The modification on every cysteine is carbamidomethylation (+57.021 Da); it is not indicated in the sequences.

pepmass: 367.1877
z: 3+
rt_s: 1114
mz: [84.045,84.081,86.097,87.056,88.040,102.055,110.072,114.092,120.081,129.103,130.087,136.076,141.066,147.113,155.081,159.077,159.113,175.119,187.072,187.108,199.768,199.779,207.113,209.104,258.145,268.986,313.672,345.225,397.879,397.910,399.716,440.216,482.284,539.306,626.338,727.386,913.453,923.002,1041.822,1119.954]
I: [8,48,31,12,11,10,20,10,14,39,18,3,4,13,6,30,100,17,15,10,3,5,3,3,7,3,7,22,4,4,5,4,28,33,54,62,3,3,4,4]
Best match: SVDATSGHGIR (99%)
Modified residues: none
Chemical formula: C44H74N16O17
Explained intensity: 66%
Cleavages seen: 8 of 10
Precursor neutral mass: 1098.541 Da
Assignments:
imm(L/I)	86.097
imm(D)	88.040
imm(H)	110.072
int(DA-CO)	159.077
a2	159.113
y1	175.119
int(DA)	187.072
b2	187.108
y6^2	313.672
y3	345.225
y8^2	399.716
y4	482.284
y5	539.306
y6	626.338
y7	727.386
y9	913.453

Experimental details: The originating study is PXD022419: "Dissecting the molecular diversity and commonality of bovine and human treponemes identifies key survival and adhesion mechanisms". The sample: organism: Treponema phagedenis; material: cell pellet. Proteins were digested with trypsin. The measurements were made on Q Exactive.